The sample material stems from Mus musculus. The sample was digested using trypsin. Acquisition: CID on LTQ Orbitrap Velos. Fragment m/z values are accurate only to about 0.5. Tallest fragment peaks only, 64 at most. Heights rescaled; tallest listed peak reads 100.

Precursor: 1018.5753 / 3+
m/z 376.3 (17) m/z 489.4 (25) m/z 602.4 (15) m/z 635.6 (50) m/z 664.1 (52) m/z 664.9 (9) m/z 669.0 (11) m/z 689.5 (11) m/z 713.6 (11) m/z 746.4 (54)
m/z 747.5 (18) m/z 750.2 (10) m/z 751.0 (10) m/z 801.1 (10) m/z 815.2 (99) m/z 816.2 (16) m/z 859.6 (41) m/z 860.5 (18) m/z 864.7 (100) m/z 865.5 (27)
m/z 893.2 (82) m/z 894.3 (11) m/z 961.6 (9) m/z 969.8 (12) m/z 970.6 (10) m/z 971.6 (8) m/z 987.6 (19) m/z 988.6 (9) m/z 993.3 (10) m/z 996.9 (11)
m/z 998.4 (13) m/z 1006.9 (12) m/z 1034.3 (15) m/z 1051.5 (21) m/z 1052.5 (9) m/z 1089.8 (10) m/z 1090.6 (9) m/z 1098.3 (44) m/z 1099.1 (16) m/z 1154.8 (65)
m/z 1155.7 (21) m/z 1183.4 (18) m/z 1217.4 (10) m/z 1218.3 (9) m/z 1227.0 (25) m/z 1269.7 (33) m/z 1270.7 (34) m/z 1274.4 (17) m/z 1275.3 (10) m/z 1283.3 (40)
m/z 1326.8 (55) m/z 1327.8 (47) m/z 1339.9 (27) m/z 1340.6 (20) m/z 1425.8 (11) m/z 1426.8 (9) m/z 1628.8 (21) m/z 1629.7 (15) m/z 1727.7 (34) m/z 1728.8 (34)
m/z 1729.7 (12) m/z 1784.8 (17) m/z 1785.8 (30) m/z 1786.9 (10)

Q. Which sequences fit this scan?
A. [TMT6plex]-K[TMT6plex]GMEFPSTYEVGPGQQLGSILK[TMT6plex], probability 99%

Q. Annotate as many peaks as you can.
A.
864.7 → b_11^2
815.2 → b_10^2
893.2 → b_12^2
1154.8 → b_17^2
1326.8 → y_11
746.4 → y_5
664.1 → y_11^2
635.6 → y_10^2
1327.8 → y_11 M+1
1098.3 → b_16^2
859.6 → y_6 or y_14^2
1283.3 → b_20^2
1727.7 → b_11
1728.8 → b_11 M+1
1269.7 → y_10
1339.9 → b_21^2
1227.0 → b_19^2
489.4 → y_2
1628.8 → b_10
1051.5 → b_5
987.6 → y_7
1183.4 → b_18^2
376.3 → y_1
1784.8 → b_12
1034.3 → b_15^2
1629.7 → b_10 M+1
602.4 → y_3
969.8 → b_14^2
713.6 → y_12^2
1425.8 → y_12
669.0 → b_8^2
689.5 → y_4
1052.5 → b_5 M+1
988.6 → y_7 M+1
1426.8 → y_12 M+1

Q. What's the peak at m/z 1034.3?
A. m/z 1034.3 represents b_15^2, namely the first 15 residues (KGMEFPSTYEVGPGQ), charge 2+.

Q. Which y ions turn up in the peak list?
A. y1, y2, y3, y4, y5, y7, y10, y11 and y12.

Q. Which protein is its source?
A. Malonyl-CoA-acyl carrier protein transacylase, mitochondrial (Mcat, Q8R3F5), residues 336 to 357.

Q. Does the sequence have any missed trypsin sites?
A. 1, namely after K1.